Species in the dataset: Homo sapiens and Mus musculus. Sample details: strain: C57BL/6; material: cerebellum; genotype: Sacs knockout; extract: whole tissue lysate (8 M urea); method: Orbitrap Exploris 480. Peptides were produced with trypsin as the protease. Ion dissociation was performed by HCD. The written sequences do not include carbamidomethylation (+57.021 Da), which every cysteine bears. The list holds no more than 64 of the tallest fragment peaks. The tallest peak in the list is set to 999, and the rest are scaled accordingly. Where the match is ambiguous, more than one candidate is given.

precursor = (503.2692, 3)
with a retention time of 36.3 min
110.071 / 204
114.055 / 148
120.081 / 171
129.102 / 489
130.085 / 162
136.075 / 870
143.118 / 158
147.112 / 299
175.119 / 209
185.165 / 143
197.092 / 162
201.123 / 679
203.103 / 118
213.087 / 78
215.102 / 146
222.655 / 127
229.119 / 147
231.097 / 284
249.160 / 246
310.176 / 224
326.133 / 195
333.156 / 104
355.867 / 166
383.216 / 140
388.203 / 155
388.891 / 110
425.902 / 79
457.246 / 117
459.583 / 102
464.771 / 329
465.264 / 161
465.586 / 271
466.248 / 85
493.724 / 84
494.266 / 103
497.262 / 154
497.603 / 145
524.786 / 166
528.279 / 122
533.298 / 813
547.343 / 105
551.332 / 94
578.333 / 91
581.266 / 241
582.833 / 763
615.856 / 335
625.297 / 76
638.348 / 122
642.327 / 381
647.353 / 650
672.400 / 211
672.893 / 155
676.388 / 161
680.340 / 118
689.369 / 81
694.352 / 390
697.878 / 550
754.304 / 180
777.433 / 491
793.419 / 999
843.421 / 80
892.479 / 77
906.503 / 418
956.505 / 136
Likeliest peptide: (ac)-ATEVHNLQELRR [very high]
Modifications: acetylation on the N-terminus | Intensity explained: 33% | Bond coverage: 7 of 11 | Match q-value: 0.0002 | Measured neutral mass: 1506.786 Da
Fragment ions:
imm. H 110.071
b1 114.055
y1 175.119
b2-H2O 197.092
b2 215.102
y3^2+ 222.655
b3-H2O 326.133
y9^3+ 388.891
y7^2+ 464.771
y11^3+ 465.586
p-H2O^3+ 497.262
y8-NH3^2+ 524.786
y8^2+ 533.298
y9^2+ 582.833
y10-H2O^2+ 638.348
y10^2+ 647.353
y11-NH3^2+ 689.369
y11^2+ 697.878